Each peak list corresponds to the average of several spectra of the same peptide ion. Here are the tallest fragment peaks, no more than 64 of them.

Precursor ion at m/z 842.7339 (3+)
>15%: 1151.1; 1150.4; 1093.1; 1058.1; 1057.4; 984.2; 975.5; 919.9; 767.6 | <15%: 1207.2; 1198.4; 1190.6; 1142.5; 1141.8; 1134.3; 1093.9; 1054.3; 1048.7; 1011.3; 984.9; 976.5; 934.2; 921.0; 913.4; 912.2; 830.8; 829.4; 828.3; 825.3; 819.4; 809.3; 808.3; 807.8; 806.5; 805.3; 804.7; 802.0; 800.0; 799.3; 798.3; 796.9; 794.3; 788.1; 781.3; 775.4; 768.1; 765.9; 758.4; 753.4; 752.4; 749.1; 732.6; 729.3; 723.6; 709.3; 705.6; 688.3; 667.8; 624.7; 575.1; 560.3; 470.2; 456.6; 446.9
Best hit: LLDAFQFVEEHGEVC[+57.0215]PANWHK
Certainty: very high, 99%
Modified residues: carbamidomethylation on C15; Chemical formula: C115H164N30O33S; Theoretical neutral mass: 2525.1798 Da; Protein match: Peroxiredoxin tpx1 (tpx1, O74887); Position in protein: 155-175
Marked peaks: 470.2 [y(3)]; 752.4 [y(6)]; 667.8 [y(11)++]; 796.9 [y(13)++]; 919.9 [y(15)++]; 984.2 [y(16)++]; 1057.4 [y(17)++]; 1093.1 [y(18)++]; 1150.4 [y(19)++]; 767.6 [y(19)+++]; 1207.2 [y(20)++]; 560.3 [b(5)]; 688.3 [b(6)]; 758.4 [b(13)++]; 1190.6 [b(20)++]; 753.4 [y(6) isotope]

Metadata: The material is from Schizosaccharomyces pombe. Fragmentation was done with CID. Fragment masses are of low resolution, good to about 0.5 m/z.